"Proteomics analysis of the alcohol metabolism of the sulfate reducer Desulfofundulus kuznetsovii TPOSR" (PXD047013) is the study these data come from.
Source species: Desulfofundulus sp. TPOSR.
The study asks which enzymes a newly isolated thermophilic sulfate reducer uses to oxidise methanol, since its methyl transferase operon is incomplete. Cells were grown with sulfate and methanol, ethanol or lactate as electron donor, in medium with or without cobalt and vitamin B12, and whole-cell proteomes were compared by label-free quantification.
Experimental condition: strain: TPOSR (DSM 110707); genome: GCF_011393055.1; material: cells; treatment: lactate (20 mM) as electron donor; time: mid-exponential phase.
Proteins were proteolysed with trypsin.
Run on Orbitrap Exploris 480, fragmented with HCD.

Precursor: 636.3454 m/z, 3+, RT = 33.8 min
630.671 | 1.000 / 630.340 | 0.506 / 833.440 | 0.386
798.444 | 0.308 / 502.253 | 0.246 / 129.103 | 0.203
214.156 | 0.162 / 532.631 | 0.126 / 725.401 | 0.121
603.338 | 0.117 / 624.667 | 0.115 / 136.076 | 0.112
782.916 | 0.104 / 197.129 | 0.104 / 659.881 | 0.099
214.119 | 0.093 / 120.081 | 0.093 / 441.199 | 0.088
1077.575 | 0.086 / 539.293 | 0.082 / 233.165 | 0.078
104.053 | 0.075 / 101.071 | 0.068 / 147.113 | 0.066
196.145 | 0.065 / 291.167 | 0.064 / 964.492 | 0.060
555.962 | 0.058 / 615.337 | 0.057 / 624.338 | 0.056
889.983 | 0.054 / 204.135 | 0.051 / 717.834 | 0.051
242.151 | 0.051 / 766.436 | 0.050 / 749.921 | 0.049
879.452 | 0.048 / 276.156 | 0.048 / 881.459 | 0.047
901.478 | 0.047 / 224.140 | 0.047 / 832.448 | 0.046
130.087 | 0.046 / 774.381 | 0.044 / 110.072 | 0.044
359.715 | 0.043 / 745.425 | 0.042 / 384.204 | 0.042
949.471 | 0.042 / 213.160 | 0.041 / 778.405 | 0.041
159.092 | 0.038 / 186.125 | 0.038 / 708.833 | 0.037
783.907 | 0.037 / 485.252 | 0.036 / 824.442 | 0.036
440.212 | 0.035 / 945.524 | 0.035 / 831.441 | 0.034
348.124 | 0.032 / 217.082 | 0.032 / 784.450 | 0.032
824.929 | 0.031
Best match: QLTDMLKLMDK[+27.9949]GTISGK
Certainty: weak
Alternatives: QLTDMLKLMDKGT[+27.9949]ISGK - very weak
Localization is not certain.
Fragment ions under the best match: 630.671 = parent-NH3+++, 630.340 = parent-H2O+++, 833.440 = y8+, 129.103 = y1-H2O+, 214.156 = a2+, 725.401 = y13++, 603.338 = y11++, 782.916 = y14++, 659.881 = y12++, 214.119 = internal K[+27.9949]G, 441.199 = b4-NH3+, 1077.575 = y10+, 539.293 = y10++, 104.053 = imm(M), 101.071 = a1+, 147.113 = y1+, 291.167 = y3+, 964.492 = y9+, 555.962 = y15+++, 889.983 = y16++, 204.135 = y2+, 242.151 = b2+, 881.459 = y16-NH3++, 224.140 = b2-H2O+, 130.087 = y1-NH3+, 774.381 = y14-NH3++, 359.715 = y7++, 186.125 = y2-H2O+, 824.442 = y15-H2O++, 440.212 = b4-H2O+, 348.124 = internal TDM, 217.082 = internal TD, 824.929 = y15-NH3++